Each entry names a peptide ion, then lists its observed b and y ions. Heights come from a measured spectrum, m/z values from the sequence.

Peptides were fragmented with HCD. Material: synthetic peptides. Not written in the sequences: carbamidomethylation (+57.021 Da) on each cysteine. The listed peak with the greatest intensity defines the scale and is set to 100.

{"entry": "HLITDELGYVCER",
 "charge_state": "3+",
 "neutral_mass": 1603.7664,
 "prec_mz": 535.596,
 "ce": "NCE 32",
 "mzs": [175.119, 232.600, 251.150, 282.134, 304.162, 355.179, 363.666, 364.234, 392.176, 411.721, 440.232, 448.718, 464.192, 465.282, 563.261, 571.298, 580.309, 709.352, 726.324, 783.345, 822.436, 879.457, 896.429, 1025.472, 1042.520],
 "intensities": [15, 2, 29, 9, 7, 2, 5, 17, 1, 1, 1, 1, 65, 5, 78, 1, 30, 83, 32, 100, 5, 20, 6, 1, 4],
 "label": ["y1", "y3++", "b2", "y4++", "y2", "b6++", "y5++", "b3", "y6++", "b7++", "b8++", "y7++", "y3", "b4", "y4", "b10++", "b5", "b6", "y5", "y6", "b7", "b8", "y7", "y8", "b9"]}

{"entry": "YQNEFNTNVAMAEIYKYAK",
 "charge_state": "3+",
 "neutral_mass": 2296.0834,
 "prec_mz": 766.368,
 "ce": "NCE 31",
 "mzs": [147.113, 218.150, 292.129, 381.213, 406.172, 493.271, 509.308, 535.215, 558.792, 594.310, 643.844, 672.372, 682.283, 700.866, 751.390, 785.456, 796.326, 808.411, 881.945, 914.498, 946.467, 985.535, 1003.488, 1011.417, 1116.576, 1187.613, 1286.681, 1400.724, 1501.772, 1615.815],
 "intensities": [16, 18, 100, 27, 14, 14, 24, 14, 13, 14, 3, 41, 9, 8, 17, 24, 9, 20, 28, 34, 4, 58, 36, 11, 52, 91, 13, 13, 5, 5],
 "label": ["y1", "y2", "b2", "y3", "b3", "y8++", "y4", "b4", "y9++", "y10++", "y11++", "y5", "b5", "y12++", "y13++", "y6", "b6", "y14++", "y15++", "y7", "y16++", "y8", "y17++", "b8", "y9", "y10", "y11", "y12", "y13", "y14"]}

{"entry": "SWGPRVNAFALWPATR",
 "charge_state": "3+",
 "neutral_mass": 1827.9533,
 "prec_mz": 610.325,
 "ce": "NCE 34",
 "mzs": [175.119, 222.632, 274.119, 276.167, 315.672, 347.204, 434.725, 444.257, 508.259, 543.778, 573.806, 630.336, 683.362, 693.359, 701.391, 743.420, 749.917, 778.428, 797.405, 814.457, 868.442, 961.525, 1015.511, 1032.562, 1086.548, 1146.605, 1199.632, 1385.711],
 "intensities": [15, 8, 6, 5, 2, 6, 3, 100, 2, 2, 2, 37, 2, 5, 2, 22, 4, 29, 5, 16, 23, 2, 8, 2, 25, 2, 18, 2],
 "label": ["y1", "y4++", "b2", "y2", "y5++", "y3", "b8++", "y4", "b9++", "b10++", "y10++", "y5", "b6", "b12++", "y12++", "y6", "y13++", "y14++", "b7", "y7", "b8", "y8", "b9", "y9", "b10", "y10", "b11", "b12"]}

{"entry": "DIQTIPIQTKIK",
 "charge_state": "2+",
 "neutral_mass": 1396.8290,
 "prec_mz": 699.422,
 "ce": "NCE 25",
 "mzs": [147.113, 229.118, 260.197, 357.177, 388.292, 414.271, 458.225, 470.813, 489.340, 521.337, 571.309, 585.366, 617.398, 641.908, 668.361, 730.482, 827.535, 940.619, 1041.667, 1169.725, 1251.731],
 "intensities": [3, 7, 2, 12, 1, 2, 26, 1, 2, 1, 6, 17, 2, 3, 1, 1, 100, 10, 14, 2, 1],
 "label": ["y1", "b2", "y2", "b3", "y3", "y7++", "b4", "y8++", "y4", "y9++", "b5", "y10++", "y5", "y11++", "b6", "y6", "y7", "y8", "y9", "y10", "b11"]}

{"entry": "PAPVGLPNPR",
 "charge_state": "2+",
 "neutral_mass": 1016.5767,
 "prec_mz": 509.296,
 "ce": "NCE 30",
 "mzs": [169.097, 175.119, 266.150, 272.172, 365.218, 376.724, 386.215, 422.240, 425.251, 460.769, 483.267, 535.324, 596.352, 653.373, 752.441, 849.494, 920.531],
 "intensities": [24, 1, 3, 2, 2, 1, 1, 1, 100, 8, 49, 2, 6, 87, 24, 54, 6],
 "label": ["b2", "y1", "b3", "y2", "b4", "y7++", "y3", "b5", "y8++", "y9++", "y4", "b6", "y5", "y6", "y7", "y8", "y9"]}

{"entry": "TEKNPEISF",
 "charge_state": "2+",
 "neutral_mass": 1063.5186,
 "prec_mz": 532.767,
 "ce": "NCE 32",
 "mzs": [166.086, 231.098, 253.118, 285.648, 350.169, 359.193, 366.202, 406.711, 450.227, 473.235, 495.245, 570.288, 592.298, 699.331, 706.341, 812.415, 834.436, 899.447, 963.478],
 "intensities": [68, 14, 100, 1, 18, 6, 3, 4, 4, 28, 1, 5, 9, 40, 1, 28, 16, 7, 2],
 "label": ["y1", "b2", "y2", "b5++", "b6++", "b3", "y3", "b7++", "b8++", "b4", "y4", "b5", "y5", "b6", "y6", "b7", "y7", "b8", "y8"]}

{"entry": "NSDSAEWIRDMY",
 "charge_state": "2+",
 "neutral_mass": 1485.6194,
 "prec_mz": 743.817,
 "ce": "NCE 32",
 "mzs": [182.081, 202.082, 313.122, 317.109, 404.141, 428.149, 475.178, 584.250, 587.760, 604.221, 697.334, 790.300, 883.413, 903.384, 1012.456, 1059.485, 1083.493, 1170.525, 1174.512, 1285.552, 1305.553, 1372.584],
 "intensities": [24, 66, 4, 20, 12, 1, 7, 75, 2, 7, 66, 3, 100, 2, 82, 6, 47, 62, 21, 49, 5, 13],
 "label": ["y1", "b2", "y2", "b3", "b4", "y3", "b5", "y4", "b10++", "b6", "y5", "b7", "y6", "b8", "y7", "b9", "y8", "y9", "b10", "y10", "b11", "y11"]}

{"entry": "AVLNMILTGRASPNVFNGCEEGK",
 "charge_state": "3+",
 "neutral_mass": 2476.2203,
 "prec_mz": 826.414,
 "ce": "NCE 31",
 "mzs": [147.113, 171.113, 204.134, 284.197, 333.177, 398.240, 462.219, 529.280, 614.348, 622.250, 625.777, 642.364, 679.272, 793.315, 811.373, 861.897, 918.439, 940.383, 974.981, 1039.451, 1040.501, 1097.523, 1154.065, 1227.688, 1250.547],
 "intensities": [8, 34, 16, 10, 7, 10, 5, 20, 4, 4, 4, 4, 14, 21, 33, 39, 100, 26, 69, 5, 36, 44, 23, 9, 13],
 "label": ["y1", "b2", "y2", "b3", "y3", "b4", "y4", "b5", "b12++", "y5", "y11++", "b6", "y6", "y7", "y15++", "y16++", "y17++", "y8", "y18++", "y9", "y19++", "y20++", "y21++", "b12", "y11"]}

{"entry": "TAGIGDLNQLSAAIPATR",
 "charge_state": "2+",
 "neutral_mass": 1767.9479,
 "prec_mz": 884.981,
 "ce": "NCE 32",
 "mzs": [173.092, 175.119, 230.114, 276.167, 444.257, 557.341, 628.378, 699.415, 786.447, 899.531, 1027.589, 1141.632, 1254.716, 1426.765],
 "intensities": [14, 30, 23, 7, 100, 9, 13, 9, 48, 29, 17, 27, 11, 28],
 "label": ["b2", "y1", "b3", "y2", "y4", "y5", "y6", "y7", "y8", "y9", "y10", "y11", "y12", "y14"]}

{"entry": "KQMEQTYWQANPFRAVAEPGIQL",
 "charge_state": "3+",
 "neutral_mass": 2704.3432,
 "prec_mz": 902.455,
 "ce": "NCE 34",
 "mzs": [132.102, 257.161, 260.160, 373.245, 388.201, 455.210, 527.319, 645.302, 746.350, 904.930, 909.413, 940.449, 989.983, 1025.502, 1090.023, 1167.060, 1223.602],
 "intensities": [21, 8, 72, 6, 11, 5, 100, 11, 11, 7, 20, 12, 20, 18, 33, 20, 8],
 "label": ["y1", "b2", "y2", "y3", "b3", "b7++", "y5", "b5", "b6", "b14++", "b7", "b15++", "b16++", "b17++", "b18++", "b20++", "b21++"]}

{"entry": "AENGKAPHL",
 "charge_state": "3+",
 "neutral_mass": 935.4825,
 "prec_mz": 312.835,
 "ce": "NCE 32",
 "mzs": [132.102, 201.087, 269.161, 283.176, 311.687, 366.214, 368.709, 372.151, 437.251, 500.246, 565.346, 622.367, 736.410],
 "intensities": [16, 9, 100, 5, 14, 74, 4, 3, 24, 5, 7, 25, 3],
 "label": ["y1", "b2", "y2", "y5++", "y6++", "y3", "y7++", "b4", "y4", "b5", "y5", "y6", "y7"]}

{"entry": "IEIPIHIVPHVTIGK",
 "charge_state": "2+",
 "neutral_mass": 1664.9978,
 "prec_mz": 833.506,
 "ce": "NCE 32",
 "mzs": [147.113, 204.134, 243.134, 317.218, 356.218, 418.266, 453.271, 517.334, 550.832, 566.355, 575.343, 607.374, 624.877, 654.393, 655.901, 675.401, 703.414, 712.443, 731.943, 751.446, 760.453, 816.498, 850.515, 915.566, 963.599, 1012.619, 1100.657, 1149.678, 1213.742, 1248.746, 1310.794, 1349.794, 1462.878],
 "intensities": [10, 28, 100, 18, 16, 39, 15, 11, 59, 4, 16, 4, 9, 5, 94, 25, 25, 35, 4, 85, 5, 20, 45, 28, 35, 3, 32, 7, 11, 8, 34, 4, 3],
 "label": ["y1", "y2", "b2", "y3", "b3", "y4", "b4", "y5", "y10++", "b5", "b10++", "y11++", "b11++", "y6", "y12++", "b12++", "b6", "y13++", "b13++", "y7", "b14++", "b7", "y8", "b8", "y9", "b9", "y10", "b10", "y11", "b11", "y12", "b12", "b13"]}

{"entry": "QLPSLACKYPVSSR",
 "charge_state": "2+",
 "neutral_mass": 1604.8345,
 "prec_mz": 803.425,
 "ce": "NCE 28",
 "mzs": [175.119, 242.150, 349.183, 545.304, 610.356, 682.853, 708.367, 739.395, 836.462, 996.493, 1067.530, 1180.614, 1364.699],
 "intensities": [3, 15, 1, 15, 1, 100, 11, 9, 4, 10, 13, 2, 26],
 "label": ["y1", "b2", "y3", "y5", "b6", "y12++", "y6", "y13++", "y7", "y8", "y9", "y10", "y12"]}